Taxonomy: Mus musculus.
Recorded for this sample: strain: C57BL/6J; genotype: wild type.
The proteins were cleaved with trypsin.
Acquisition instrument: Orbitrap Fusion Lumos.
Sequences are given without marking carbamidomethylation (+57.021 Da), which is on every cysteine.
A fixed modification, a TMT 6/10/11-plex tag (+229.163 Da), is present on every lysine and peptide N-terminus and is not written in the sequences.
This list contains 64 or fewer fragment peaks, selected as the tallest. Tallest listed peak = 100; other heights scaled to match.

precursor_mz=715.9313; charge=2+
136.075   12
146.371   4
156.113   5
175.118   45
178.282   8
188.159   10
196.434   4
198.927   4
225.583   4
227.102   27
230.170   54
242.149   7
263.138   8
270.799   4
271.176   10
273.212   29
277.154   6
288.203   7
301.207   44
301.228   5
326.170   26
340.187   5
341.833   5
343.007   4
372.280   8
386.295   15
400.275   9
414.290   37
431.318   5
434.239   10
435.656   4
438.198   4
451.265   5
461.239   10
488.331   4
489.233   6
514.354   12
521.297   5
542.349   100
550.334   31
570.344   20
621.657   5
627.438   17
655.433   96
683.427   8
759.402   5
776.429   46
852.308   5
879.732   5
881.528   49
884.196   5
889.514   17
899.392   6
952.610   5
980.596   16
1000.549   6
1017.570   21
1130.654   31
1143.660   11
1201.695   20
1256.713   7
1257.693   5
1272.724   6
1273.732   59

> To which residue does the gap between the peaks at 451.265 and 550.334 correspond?
Between the peaks lies a gap of 99.069, matching valine (V), for which the residue mass is 99.068.

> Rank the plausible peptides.
1. ALQIPEVYLR - 99%

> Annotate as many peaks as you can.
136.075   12 immonium Y
146.371   4 unknown
156.113   5 unknown
175.118   45 y1+
178.282   8 unknown
188.159   10 unknown
196.434   4 unknown
198.927   4 unknown
225.583   4 unknown
227.102   27 PE internal
230.170   54 whole tag
242.149   7 LQ internal
263.138   8 VY internal
270.799   4 unknown
271.176   10 y2-NH3+
273.212   29 a1+
277.154   6 YL internal
288.203   7 y2+
301.207   44 b1+
301.228   5 unknown
326.170   26 PEV internal
340.187   5 IPE internal
341.833   5 unknown
343.007   4 unknown
372.280   8 unknown
386.295   15 a2+
400.275   9 unknown
414.290   37 b2+
431.318   5 unknown
434.239   10 y3-NH3+
435.656   4 unknown
438.198   4 unknown
451.265   5 y3+
461.239   10 unknown
488.331   4 unknown
489.233   6 PEVY internal
514.354   12 a3+
521.297   5 unknown
542.349   100 b3+
550.334   31 y4+
570.344   20 unknown
621.657   5 unknown
627.438   17 a4+
655.433   96 b4+
683.427   8 unknown
759.402   5 y6-NH3+
776.429   46 y6+
852.308   5 unknown
879.732   5 unknown
881.528   49 b6+
884.196   5 unknown
889.514   17 y7+
899.392   6 unknown
952.610   5 unknown
980.596   16 b7+
1000.549   6 y8-NH3+
1017.570   21 y8+
1130.654   31 y9+
1143.660   11 b8+
1201.695   20 unknown
1256.713   7 unknown
1257.693   5 unknown
1272.724   6 unknown
1273.732   59 unknown

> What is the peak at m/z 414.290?
Identity of m/z 414.290: b2+ - the first 2 residues (AL), charge 1+.

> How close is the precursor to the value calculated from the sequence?
We calculate m/z 715.9321, so the error is -1.1 ppm.

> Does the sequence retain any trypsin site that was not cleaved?
Missed cleavages: none.